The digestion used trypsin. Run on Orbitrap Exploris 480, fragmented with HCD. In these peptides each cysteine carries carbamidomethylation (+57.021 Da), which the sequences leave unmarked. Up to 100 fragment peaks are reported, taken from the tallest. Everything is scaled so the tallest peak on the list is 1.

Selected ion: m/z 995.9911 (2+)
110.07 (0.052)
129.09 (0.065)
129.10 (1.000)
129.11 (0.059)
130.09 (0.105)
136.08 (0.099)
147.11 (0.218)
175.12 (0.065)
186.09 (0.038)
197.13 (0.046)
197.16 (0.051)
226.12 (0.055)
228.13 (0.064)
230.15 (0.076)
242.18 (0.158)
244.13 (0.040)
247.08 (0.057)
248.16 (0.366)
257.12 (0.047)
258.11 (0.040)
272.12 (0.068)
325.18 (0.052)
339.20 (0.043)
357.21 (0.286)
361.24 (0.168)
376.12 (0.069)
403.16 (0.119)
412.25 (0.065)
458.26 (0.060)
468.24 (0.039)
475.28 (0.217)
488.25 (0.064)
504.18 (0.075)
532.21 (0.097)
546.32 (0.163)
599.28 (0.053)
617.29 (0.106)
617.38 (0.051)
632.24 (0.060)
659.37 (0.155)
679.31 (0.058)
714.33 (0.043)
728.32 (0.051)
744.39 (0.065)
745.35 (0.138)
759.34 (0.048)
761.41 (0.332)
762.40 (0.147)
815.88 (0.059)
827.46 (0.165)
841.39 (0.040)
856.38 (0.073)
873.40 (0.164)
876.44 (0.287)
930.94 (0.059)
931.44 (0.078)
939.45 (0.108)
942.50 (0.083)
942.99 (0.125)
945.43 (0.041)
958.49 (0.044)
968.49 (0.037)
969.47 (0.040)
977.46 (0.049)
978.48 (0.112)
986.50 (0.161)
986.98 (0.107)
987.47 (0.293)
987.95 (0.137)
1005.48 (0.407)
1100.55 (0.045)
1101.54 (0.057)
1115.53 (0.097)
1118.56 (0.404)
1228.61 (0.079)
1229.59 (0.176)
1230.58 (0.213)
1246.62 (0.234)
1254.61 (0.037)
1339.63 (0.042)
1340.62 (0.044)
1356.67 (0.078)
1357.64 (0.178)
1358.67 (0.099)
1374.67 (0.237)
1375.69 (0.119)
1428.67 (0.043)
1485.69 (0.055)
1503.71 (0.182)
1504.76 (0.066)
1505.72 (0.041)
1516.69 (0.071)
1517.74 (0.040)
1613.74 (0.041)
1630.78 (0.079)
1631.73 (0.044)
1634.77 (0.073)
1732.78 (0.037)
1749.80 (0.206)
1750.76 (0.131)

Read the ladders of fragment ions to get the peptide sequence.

In neutral form, the 2+ precursor at m/z 995.9911 has a mass of 1989.968 Da.

Reading from the C-terminal end, the y series starts at water plus a proton (19.018):
y1 147.11: +128.09 = K
y2 248.16: +101.05 = T
y3 361.24: +113.08 = L/I
y4 475.28: +114.04 = N
y5 546.32: +71.04 = A
y(n) 761.41: +215.09 = a gap that fits N + T, or Q + S (order open)
y(n) 876.44: +115.03 = D
y(n) 1005.48: +129.04 = E
y(n) 1118.56: +113.08 = L/I
y(n) 1246.62: +128.06 = Q
y(n) 1374.67: +128.05 = Q
y(n) 1503.71: +129.04 = E
The last y ion falls 487.26 short of MH+, which corresponds to a stretch of undetermined residues

b series (read from the N-terminus; start 1.007, a proton):
b2 242.18: +241.17 = a gap that fits K + L/I (order open)
b3 357.21: +115.03 = D
b4 488.25: +131.04 = M
b5 617.29: +129.04 = E
b6 745.35: +128.06 = Q
b7 873.40: +128.05 = Q
b8 986.50: +113.10 = L/I
b9 1115.53: +129.03 = E
b10 1230.58: +115.05 = D
b(n) 1516.69: +286.11 = a stretch of undetermined residues

Together the steps give {241.17}DMEQQLED{215.09}ANLTK, with each open stretch written as its mass. L stands for leucine or isoleucine, which have the same mass.

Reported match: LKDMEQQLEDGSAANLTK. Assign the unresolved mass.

The gap of 241.17 is LK, calculated 241.179.
The gap of 215.09 is GSA, calculated 215.091.
The whole peptide comes to 1989.968 Da, against 1989.968 measured.

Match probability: 0.99
Peak labels: y1-H2O 129.10, y1-NH3 130.09, y1 147.11, internal AN 186.09, internal NL 228.13, y2-H2O 230.15, b2 242.18, internal KD 244.13, internal DM 247.08, y2 248.16, internal QQ 257.12, internal EQ 258.11, b3-H2O 339.20, b3 357.21, y3 361.24, internal DME 376.12, y4-NH3 458.26, y4 475.28, b4 488.25, y5 546.32, b5-H2O 599.28, b5 617.29, b12-NH3²⁺ 679.31, b13-H2O²⁺ 714.33, b6-NH3 728.32, y8-NH3 744.39, b6 745.35, y8 761.41, b15²⁺ 815.88, b7-NH3 856.38, b7 873.40, y9 876.44, y17-NH3²⁺ 930.94, y17-NH3²⁺ isotope 931.44, y17²⁺ 939.45, a8 958.49, b8-H2O 968.49, b8-NH3 969.47, b8 986.50, precursor-H2O²⁺ 986.98, precursor-NH3²⁺ 987.47, y10 1005.48, y11-H2O 1100.55, y11-NH3 1101.54, b9 1115.53, y11 1118.56, y12-H2O 1228.61, y12-NH3 1229.59, b10 1230.58, y12 1246.62, y13-H2O 1356.67, y13-NH3 1357.64, y13 1374.67, y14-H2O 1485.69, y14 1503.71, b14 1516.69, y15 1634.77, y16-NH3 1732.78, y16 1749.80